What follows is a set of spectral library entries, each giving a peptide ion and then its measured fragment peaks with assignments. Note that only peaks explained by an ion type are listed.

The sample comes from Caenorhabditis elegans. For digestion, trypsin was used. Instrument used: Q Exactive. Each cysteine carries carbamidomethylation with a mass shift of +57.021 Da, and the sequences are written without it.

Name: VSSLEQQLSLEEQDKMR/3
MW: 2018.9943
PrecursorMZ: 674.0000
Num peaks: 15
256.128 47 b3-H2O
394.687 11 y6-H2O^2
434.253 42 y3
568.274 55 y9^2
680.335 48 y11-NH3^2
744.365 76 y12-NH3^2
752.874 52 y12^2
808.390 60 y13-H2O^2
817.393 79 y13^2
917.454 86 y15^2
935.428 47 y7
960.961 69 y16^2
1048.509 56 y8
1135.544 100 y9
1248.626 67 y10
Match confidence: 90%

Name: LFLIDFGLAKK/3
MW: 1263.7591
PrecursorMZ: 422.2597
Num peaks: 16
120.081 100 imm(F)
129.102 28 y1-H2O
199.180 50 int LI-CO
227.175 7 int LI
233.164 86 a2
261.159 30 b2
275.207 7 y2
332.211 4 y6^2
342.202 5 int LID
346.245 6 y3
446.268 13 y8^2
489.270 4 int FLID
516.348 15 y5
663.415 18 y6
778.445 56 y7
891.523 16 y8
Match confidence: 99%

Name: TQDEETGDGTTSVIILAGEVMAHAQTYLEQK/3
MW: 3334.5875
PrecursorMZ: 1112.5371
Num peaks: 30
230.113 100 b2
245.076 16 int DE
258.145 18 y2-NH3
275.171 25 y2
328.116 13 b3-NH3
345.141 96 b3
374.119 19 int DEE
386.205 21 y3-H2O
404.208 21 y3
457.155 14 b4-NH3
474.182 26 b4
517.300 25 y4
585.210 20 b5-H2O
603.227 30 b5
980.495 21 y8
981.503 25 y8+i
1117.572 60 y9
1151.594 21 y21^2
1188.599 27 y10
1230.652 31 y23^2
1288.156 24 y24^2
1316.669 79 y25^2
1367.173 70 y26^2
1423.219 24 y27-NH3^2
1431.705 28 y27^2
1545.236 21 y29-NH3^2
1553.761 28 y29^2
1604.774 96 y14
1675.802 71 y15
1788.914 24 y16
Match confidence: 99%